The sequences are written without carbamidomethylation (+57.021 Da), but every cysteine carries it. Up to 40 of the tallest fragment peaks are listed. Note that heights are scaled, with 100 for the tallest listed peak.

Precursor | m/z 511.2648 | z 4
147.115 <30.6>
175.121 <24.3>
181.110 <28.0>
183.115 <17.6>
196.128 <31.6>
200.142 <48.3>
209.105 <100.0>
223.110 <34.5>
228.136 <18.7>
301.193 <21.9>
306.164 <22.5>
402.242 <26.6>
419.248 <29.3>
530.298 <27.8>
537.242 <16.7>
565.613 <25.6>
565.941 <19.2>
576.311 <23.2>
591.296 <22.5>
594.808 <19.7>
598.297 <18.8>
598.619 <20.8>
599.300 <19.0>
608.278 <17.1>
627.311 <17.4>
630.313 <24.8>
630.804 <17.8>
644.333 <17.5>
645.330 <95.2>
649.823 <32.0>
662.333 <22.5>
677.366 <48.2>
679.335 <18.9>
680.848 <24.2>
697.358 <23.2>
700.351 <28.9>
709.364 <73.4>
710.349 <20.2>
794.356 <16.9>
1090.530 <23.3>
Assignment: HAPINSAQHLDNVDQTGPK
Confidence in the match: strong
Chemical formula: C86H136N28O30; Calculated monoisotopic mass: 2040.9977 Da; Explained intensity: 37%; Backbone bonds with an ion: 9 of 18; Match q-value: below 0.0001; Protein: Ribosomal RNA-processing protein 8 (RRP8, O43159); Position in protein: 139-157; Measured neutral mass: 2041.030 Da; Stretches of unproven order: H1-A2, N5-N12, G17-P18
Peaks accounted for: b2 209.105; y6 645.330; b12 2+ 649.823; y1 147.115; b4 419.248; a2 181.110; y5 530.298; y4 402.242; b3 306.164; y3 301.193; y6-H2O 627.311

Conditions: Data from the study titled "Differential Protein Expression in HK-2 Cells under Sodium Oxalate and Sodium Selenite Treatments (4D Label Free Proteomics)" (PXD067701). The origin of the sample is Homo sapiens. Sample details: strain: HK-2; material: cells. Enzyme: trypsin. These are HCD spectra acquired on Q Exactive.